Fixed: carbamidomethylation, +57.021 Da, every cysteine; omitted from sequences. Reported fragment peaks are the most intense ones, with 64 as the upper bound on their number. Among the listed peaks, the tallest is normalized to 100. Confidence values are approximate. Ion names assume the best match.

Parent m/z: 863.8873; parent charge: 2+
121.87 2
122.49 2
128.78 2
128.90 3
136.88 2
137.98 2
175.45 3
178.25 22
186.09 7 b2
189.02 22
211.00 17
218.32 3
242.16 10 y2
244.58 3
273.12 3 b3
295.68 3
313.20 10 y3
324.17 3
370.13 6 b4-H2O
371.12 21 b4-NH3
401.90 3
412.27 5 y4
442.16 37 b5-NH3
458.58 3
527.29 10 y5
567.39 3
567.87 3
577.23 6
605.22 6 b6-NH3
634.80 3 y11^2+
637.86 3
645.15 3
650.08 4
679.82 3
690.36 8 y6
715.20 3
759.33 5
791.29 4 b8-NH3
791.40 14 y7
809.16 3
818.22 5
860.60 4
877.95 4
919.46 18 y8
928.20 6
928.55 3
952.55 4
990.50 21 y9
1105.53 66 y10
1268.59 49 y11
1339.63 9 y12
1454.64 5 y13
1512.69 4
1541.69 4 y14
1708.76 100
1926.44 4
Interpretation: QGSDAYDAQTYDVASK[+8.0142]
Confidence: 99%
Modifications: a heavy SILAC label on K16
Formula: C66[13C]6H107N17[15N]2O30
Monoisotopic mass: 1725.7573 Da
Share of listed intensity explained: 54%
Cleavages seen: 13 of 15
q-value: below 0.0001
Protein's organism: Homo sapiens
Observed mass: 1725.760 Da
Stretches of unproven order: Q1-G2, S15-K16

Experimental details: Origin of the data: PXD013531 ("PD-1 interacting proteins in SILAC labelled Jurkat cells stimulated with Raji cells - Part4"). The analysed material came from Homo sapiens. Experimental condition: strain: Jurkat T cells with heavy-labelled Raji B cells; material: PD-1-OST affinity-purified complexes from cell lysate; extract: Strep-Tactin affinity purification. The proteins underwent trypsin digestion. Instrument | Orbitrap Fusion Lumos. These are deconvoluted peaks, so an ion of higher charge, the precursor included, can appear at its 1+ m/z.